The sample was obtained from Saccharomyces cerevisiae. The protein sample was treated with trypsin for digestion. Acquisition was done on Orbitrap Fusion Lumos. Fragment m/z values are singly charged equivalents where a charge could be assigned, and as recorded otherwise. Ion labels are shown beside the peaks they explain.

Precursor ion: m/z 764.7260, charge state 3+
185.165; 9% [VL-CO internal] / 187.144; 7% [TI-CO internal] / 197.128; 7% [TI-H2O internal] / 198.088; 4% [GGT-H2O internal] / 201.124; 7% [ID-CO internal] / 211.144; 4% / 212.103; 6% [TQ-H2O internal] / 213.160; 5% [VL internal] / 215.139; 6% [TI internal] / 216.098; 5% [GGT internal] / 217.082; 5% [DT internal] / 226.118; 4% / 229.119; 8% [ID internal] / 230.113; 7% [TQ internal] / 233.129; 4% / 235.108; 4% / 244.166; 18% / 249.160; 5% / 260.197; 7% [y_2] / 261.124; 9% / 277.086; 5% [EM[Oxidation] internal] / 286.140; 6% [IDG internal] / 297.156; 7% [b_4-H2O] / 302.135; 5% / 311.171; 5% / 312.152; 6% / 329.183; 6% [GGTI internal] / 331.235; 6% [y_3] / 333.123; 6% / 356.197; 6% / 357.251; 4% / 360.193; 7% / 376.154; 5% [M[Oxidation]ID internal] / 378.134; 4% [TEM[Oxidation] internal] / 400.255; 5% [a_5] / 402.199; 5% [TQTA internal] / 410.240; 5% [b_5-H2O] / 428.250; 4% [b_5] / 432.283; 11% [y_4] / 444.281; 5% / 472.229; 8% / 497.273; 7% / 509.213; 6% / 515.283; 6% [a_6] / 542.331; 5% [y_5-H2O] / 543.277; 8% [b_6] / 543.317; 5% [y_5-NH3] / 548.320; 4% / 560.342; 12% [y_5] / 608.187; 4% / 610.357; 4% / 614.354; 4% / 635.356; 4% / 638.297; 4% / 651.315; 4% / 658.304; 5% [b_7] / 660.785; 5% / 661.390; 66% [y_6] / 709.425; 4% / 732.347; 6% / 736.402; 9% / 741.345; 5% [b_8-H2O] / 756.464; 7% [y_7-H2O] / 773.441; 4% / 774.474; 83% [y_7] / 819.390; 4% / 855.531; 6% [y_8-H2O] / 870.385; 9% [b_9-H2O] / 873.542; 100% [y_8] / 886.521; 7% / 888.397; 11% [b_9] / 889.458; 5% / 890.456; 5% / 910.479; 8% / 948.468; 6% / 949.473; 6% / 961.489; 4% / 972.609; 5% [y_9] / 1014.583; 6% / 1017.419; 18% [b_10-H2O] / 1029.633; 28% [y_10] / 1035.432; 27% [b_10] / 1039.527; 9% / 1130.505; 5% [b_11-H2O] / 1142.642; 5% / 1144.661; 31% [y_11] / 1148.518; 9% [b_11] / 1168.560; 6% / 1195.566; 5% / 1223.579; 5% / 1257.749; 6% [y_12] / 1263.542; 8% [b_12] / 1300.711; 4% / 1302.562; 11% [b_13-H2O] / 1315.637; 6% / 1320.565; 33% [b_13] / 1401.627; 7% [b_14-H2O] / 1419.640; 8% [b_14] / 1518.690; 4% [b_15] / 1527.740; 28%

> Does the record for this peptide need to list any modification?
Yes, report oxidation on M10.

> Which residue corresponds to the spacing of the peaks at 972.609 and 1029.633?
Measured gap 57.024 versus residue mass 57.021: a match to glycine (G).

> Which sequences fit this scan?
VGGTIDDTEM[Oxidation]IDGVVLTQTAIK, probability 0.99

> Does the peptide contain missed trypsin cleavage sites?
No site was missed.